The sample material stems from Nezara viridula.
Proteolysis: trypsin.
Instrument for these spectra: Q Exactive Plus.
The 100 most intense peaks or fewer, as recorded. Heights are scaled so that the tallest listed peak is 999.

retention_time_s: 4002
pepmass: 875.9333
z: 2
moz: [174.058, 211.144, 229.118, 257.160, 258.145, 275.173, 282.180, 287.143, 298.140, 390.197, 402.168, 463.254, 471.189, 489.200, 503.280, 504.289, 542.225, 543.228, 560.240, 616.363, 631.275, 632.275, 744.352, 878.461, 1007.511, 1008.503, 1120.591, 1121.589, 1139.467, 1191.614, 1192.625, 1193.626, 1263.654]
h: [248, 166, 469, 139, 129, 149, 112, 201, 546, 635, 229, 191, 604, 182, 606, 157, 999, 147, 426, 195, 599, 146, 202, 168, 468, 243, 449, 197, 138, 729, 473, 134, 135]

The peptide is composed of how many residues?
It has 15 residues.

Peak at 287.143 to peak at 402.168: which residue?
The difference is 115.025, which corresponds to aspartate (D), residue mass 115.027.

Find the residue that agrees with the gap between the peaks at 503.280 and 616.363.
It works out to 113.083, which fits leucine or isoleucine (L/I) (residue mass 113.084).

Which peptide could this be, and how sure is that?
[Acetyl]-MLDSAAIEDFILDQK (confidence 0.99)

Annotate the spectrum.
b1 (174.058); internal LD (229.118); y2-H2O (257.160); y2-NH3 (258.145); y2 (275.173); b2 (287.143); y3 (390.197); b3 (402.168); b4-H2O (471.189); b4 (489.200); y4 (503.280); b5-H2O (542.225); b5-H2O isotope (543.228); b5 (560.240); y5 (616.363); b6 (631.275); b6 isotope (632.275); b7 (744.352); y7 (878.461); y8 (1007.511); y9 (1120.591); y9 isotope (1121.589); y10 (1191.614); y10 isotope (1192.625); y10 2nd isotope (1193.626)

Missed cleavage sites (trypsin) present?
No missed sites.